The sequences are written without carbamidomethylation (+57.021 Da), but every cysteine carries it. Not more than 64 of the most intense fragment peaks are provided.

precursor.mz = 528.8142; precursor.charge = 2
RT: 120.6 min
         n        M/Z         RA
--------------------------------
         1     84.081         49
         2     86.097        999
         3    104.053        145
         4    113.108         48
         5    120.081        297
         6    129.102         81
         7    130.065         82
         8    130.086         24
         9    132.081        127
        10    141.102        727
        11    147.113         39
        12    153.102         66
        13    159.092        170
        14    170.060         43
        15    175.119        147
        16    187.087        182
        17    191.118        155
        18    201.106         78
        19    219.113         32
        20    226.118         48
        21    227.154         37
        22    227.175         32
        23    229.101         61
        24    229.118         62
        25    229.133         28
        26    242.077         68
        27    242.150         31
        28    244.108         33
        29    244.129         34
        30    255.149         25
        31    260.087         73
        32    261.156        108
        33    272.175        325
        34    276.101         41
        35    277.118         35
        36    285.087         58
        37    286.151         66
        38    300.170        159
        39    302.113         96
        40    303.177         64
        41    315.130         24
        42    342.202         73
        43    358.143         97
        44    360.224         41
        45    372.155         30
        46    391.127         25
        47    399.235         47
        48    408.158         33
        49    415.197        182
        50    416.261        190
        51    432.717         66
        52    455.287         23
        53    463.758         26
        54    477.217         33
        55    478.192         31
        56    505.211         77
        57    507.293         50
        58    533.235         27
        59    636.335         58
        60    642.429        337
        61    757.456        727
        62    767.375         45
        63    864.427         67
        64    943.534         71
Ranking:
#1 LWDLLLQR	99%
Theoretical neutral mass: 1055.6128 Da | Intensity explained: 52% | Species: Dicentrarchus labrax | Neutral mass: 1055.614 Da
Peak identities:
86.097	immonium L/I
159.092	immonium W
175.119	y1
227.175	int LL
229.118	int DL
242.150	int LQ
272.175	a2
286.151	y2-NH3
300.170	b2
302.113	int WD
303.177	y2
342.202	int DLL
399.235	y3-NH3
415.197	b3
416.261	y3
455.287	int DLLL
463.758	y7-NH3++
642.429	y5
757.456	y6
943.534	y7

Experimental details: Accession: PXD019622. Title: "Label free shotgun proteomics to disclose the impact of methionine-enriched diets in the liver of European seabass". The material is from Dicentrarchus labrax. Experimental condition: material: liver; time: 85 days of feeding. Cleavage enzyme: trypsin. The instrument was Q Exactive.